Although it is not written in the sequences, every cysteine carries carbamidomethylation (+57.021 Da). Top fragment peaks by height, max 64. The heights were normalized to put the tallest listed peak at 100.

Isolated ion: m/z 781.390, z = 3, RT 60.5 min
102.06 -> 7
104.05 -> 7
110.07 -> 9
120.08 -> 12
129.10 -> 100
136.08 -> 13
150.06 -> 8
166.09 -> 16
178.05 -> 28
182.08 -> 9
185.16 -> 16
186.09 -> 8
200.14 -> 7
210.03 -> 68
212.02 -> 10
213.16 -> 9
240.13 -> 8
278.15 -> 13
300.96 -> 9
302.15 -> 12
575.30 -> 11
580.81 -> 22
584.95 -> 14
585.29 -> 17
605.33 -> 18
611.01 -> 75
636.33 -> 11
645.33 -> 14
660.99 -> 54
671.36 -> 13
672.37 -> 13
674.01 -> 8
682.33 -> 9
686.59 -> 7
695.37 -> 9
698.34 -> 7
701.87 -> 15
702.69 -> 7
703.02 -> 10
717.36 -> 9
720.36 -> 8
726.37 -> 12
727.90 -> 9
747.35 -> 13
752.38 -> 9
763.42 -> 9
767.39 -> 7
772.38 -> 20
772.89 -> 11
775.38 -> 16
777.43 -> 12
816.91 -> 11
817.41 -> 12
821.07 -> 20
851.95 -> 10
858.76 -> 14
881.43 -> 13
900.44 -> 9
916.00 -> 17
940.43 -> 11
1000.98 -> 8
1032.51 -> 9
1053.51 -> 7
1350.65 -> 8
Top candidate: SREKMDLTAKELTEEKESAF
Assignment confidence: 90%
Modified residues: none | Chemical formula: C99H164N26O37S | Calculated monoisotopic mass: 2341.1471 Da | Cleavages seen: 9 of 19 | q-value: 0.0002 | Protein: Malate dehydrogenase, cytoplasmic (MDH1, P40925) | Location: 309-328 | Observed mass: 2341.148 Da
Interpreted peaks: 580.81 -> b10^2; 775.38 -> parent-18^3; 166.09 -> y1; 701.87 -> b12^2; 645.33 -> b11^2; 881.43 -> b15^2; 747.35 -> b6; 817.41 -> b14^2+i; 120.08 -> imm. F; 636.33 -> b11-18^2; 816.91 -> b14^2; 940.43 -> y8; 1032.51 -> b9; 752.38 -> b13^2; 682.33 -> y12-18^2; 1000.98 -> b17-18^2; 104.05 -> imm. M; 1053.51 -> y9; 102.06 -> imm. E

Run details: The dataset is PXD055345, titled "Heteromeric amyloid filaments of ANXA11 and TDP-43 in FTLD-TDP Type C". The sample material stems from Homo sapiens. enzyme=chymotrypsin. The instrument in this experiment was Q Exactive Plus; ions were fragmented by HCD.